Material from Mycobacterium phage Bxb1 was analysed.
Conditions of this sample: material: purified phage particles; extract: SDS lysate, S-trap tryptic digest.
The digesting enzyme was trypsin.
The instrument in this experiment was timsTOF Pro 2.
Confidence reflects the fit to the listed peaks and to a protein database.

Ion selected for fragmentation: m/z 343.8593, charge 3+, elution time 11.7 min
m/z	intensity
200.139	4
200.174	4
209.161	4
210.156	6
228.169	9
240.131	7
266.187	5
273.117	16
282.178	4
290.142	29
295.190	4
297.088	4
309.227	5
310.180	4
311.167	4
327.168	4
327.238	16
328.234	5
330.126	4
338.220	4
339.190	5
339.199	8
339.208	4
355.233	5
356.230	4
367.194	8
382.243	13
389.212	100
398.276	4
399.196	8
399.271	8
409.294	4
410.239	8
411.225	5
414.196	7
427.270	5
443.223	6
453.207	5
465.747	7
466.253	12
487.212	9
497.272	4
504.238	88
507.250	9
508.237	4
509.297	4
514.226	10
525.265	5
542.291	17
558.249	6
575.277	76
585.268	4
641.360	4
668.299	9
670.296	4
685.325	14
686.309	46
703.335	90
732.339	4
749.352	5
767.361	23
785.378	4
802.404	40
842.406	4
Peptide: VKVQADVDR
Estimated probability: 99%
Monoisotopic mass: 1028.5615 Da; Precursor mass error: -5.2 ppm; Share of listed intensity explained: 69%; Backbone bonds with an ion: 7 of 8; From protein: Tapemeasure protein (22, Q9B099); Order not shown by the fragments: D8-R9
Annotated peaks: 200.174 (a2), 210.156 (b2-18), 228.169 (b2), 273.117 (y2-17), 290.142 (y2), 309.227 (b3-18), 327.238 (b3), 330.126 (DVD internal), 356.230 (KVQ internal), 389.212 (y3), 414.196 (VQAD internal), 465.747 (y8(2+)), 487.212 (y4-17), 504.238 (y4), 558.249 (y5-17), 575.277 (y5), 641.360 (b6), 685.325 (y6-18), 686.309 (y6-17), 703.335 (y6), 785.378 (y7-17), 802.404 (y7)